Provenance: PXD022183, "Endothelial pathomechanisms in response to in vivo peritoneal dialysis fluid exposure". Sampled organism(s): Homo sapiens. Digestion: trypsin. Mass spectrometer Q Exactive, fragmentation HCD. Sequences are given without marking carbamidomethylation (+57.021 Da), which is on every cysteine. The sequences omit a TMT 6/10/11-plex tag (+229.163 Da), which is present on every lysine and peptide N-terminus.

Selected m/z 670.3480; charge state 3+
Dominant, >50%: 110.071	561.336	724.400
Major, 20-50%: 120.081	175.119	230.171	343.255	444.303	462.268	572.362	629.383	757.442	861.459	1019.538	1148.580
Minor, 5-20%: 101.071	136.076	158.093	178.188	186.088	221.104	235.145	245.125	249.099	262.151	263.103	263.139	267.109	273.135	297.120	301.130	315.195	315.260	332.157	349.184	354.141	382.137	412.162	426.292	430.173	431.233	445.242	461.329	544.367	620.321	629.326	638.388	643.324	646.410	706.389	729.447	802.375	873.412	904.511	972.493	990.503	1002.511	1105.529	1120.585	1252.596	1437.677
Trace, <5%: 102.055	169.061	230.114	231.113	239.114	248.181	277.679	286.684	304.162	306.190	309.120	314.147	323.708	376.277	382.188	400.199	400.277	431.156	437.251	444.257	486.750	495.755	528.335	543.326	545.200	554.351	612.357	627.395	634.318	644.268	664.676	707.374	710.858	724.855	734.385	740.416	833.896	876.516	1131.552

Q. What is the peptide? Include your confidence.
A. ITQGQFDEHYVLSSR
ID confidence: almost certain, 99%
Not ruled out: n/a

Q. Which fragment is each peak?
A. 175.119: y1, 262.151: y2, 349.184: y3, 462.268: y4, 561.336: y5, 724.400: y6, 861.459: y7, 431.233: y7++, 990.503: y8, 495.755: y8++, 1105.529: y9, 1252.596: y10, 1437.677: y12, 833.896: y14++, 343.255: b1, 444.303: b2, 572.362: b3, 629.383: b4, 757.442: b5, 904.511: b6, 1019.538: b7, 1148.580: b8, 643.324: b9++, 724.855: b10++, 158.093: y1-NH3, 245.125: y2-NH3, 332.157: y3-NH3, 444.257: y4-H2O, 445.242: y4-NH3, 543.326: y5-H2O, 706.389: y6-H2O, 707.374: y6-NH3, 972.493: y8-H2O, 486.750: y8-H2O++, 426.292: b2-H2O, 554.351: b3-H2O, 612.357: b4-NH3, 740.416: b5-NH3, 1002.511: b7-NH3, 1131.552: b8-NH3, 634.318: b9-H2O++, 315.260: a1, 544.367: a3, 729.447: a5, 876.516: a6, 1120.585: a8, 664.676: p-NH3+++, 186.088: int. QG, 230.114: int. TQ, 235.145: int. YV-CO, 239.114: int. EH-CO, 249.099: int. EH-H2O, 263.103: int. FD, 263.139: int. YV, 267.109: int. EH, 273.135: int. HY-CO, 301.130: int. HY, 314.147: int. QGQ, 382.137: int. DEH, 400.199: int. HYV, 412.162: int. EHY-H2O, 430.173: int. EHY, 545.200: int. DEHY, 101.071: Imm-Q, 102.055: Imm-E, 110.071: Imm-H, 120.081: Imm-F, 136.076: Imm-Y, 230.171: intact tag

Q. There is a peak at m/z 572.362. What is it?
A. Peak m/z 572.362 -> b3: the first 3 residues (ITQ), charge 1+.

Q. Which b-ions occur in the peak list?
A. b1, b2, b3, b4, b5, b6, b7, b8, b9 and b10.